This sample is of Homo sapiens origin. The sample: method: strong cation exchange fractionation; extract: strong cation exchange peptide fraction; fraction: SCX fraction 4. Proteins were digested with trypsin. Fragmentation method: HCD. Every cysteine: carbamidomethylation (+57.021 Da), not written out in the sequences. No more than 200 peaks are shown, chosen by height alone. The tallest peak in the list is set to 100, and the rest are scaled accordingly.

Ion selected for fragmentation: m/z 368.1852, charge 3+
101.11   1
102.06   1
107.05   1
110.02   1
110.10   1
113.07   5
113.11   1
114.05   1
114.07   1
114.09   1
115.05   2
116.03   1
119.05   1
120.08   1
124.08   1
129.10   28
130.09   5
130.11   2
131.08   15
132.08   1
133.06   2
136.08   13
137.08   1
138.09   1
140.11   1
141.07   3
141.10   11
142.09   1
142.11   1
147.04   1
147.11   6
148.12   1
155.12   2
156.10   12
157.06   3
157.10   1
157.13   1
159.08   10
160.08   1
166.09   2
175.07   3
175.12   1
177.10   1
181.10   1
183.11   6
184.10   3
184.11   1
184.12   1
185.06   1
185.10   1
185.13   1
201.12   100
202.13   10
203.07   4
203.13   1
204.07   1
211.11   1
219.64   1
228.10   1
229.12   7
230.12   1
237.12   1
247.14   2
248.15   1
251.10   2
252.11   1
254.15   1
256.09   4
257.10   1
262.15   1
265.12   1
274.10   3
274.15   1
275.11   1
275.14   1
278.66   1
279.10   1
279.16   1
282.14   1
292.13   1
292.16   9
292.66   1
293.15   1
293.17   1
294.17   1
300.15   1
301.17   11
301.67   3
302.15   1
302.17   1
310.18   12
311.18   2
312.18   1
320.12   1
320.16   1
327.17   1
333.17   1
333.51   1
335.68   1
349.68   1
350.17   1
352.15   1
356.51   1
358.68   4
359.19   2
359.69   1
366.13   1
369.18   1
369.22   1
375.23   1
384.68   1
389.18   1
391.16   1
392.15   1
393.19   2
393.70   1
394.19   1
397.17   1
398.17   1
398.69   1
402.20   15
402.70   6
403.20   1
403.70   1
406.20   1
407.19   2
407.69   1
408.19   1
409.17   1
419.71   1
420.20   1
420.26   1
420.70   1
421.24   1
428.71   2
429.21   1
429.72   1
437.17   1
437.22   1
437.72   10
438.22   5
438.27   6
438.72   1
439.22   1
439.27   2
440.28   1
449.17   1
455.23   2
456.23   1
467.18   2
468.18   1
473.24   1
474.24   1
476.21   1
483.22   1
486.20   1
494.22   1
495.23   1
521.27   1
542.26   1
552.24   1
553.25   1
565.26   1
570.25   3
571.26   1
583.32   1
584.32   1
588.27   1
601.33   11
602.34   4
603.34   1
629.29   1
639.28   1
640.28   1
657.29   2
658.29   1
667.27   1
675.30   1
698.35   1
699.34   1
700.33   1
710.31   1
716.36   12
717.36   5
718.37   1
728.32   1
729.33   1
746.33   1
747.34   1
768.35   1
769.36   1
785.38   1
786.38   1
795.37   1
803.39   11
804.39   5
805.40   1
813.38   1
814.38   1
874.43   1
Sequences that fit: {"DIASDYKYK": 0.70, "N[+0.9840]IASDYKYK": 0.20}
Precursor neutral mass: 1101.534 Da
Interpreted peaks under the best match: 101.11 [imm(K)], 129.10 [y1-18], 130.09 [y1-17], 130.11 [y1-18 iso1], 131.08 [int(AS-28)], 132.08 [int(AS-28) iso1], 136.08 [imm(Y)], 137.08 [imm(Y) iso1], 141.07 [int(AS-18)], 147.11 [y1], 148.12 [y1 iso1], 157.13 [int(IA-28)], 159.08 [int(AS)], 160.08 [int(AS) iso1], 175.07 [int(SD-28)], 185.06 [int(SD-18)], 185.13 [int(IA)], 201.12 [a2], 202.13 [a2 iso1], 203.07 [int(SD)], 203.13 [a2 iso2], 204.07 [int(SD) iso1], 211.11 [b2-18], 219.64 [y3(2+)], 229.12 [b2], 230.12 [b2 iso1], 251.10 [int(DY-28)], 252.11 [int(DY-28) iso1], 256.09 [int(ASD-18)], 257.10 [int(ASD-18) iso1], 274.10 [int(ASD)], 275.11 [int(ASD) iso1], 279.10 [int(DY)], 282.14 [b3-18], 292.16 [y2-18], 292.66 [y4-17(2+)], 293.15 [y2-17], 293.17 [y2-18 iso1], 294.17 [y2-18 iso2], 300.15 [b3], 301.17 [y4(2+)], 301.67 [y4(2+) iso1], 302.17 [y4(2+) iso2], 310.18 [y2], 311.18 [y2 iso1], 312.18 [y2 iso2], 349.68 [y5-18(2+)], 350.17 [y5-17(2+)], 358.68 [y5(2+)], 359.19 [y5(2+) iso1], 359.69 [y5(2+) iso2], 366.13 [int(SDY)], 393.19 [y6-18(2+)], 393.70 [y6-18(2+) iso1], 402.20 [y6(2+)], 402.70 [y6(2+) iso1], 403.20 [y6(2+) iso2], 403.70 [y6(2+) iso3], 407.19 [int(DYK)], 408.19 [int(DYK) iso1], 420.26 [y3-18], 421.24 [y3-17], 428.71 [y7-18(2+)], 429.21 [y7-18(2+) iso1], 429.72 [y7-18(2+) iso2], 437.17 [int(ASDY)], 437.72 [y7(2+)], 438.22 [y7(2+) iso1], 438.27 [y3], 438.72 [y7(2+) iso2], 439.22 [y7(2+) iso3], 439.27 [y3 iso1], 440.28 [y3 iso2], 455.23 [int(YKY)], 456.23 [int(YKY) iso1], 494.22 [int(SDYK)], 495.23 [int(SDYK) iso1], 570.25 [int(DYKY)], 571.26 [int(DYKY) iso1], 583.32 [y4-18], 601.33 [y4], 602.34 [y4 iso1], 603.34 [y4 iso2], 698.35 [y5-18], 699.34 [y5-17], 716.36 [y5], 717.36 [y5 iso1], 718.37 [y5 iso2], 785.38 [y6-18], 786.38 [y6-18 iso1], 803.39 [y6], 804.39 [y6 iso1], 805.40 [y6 iso2], 874.43 [y7]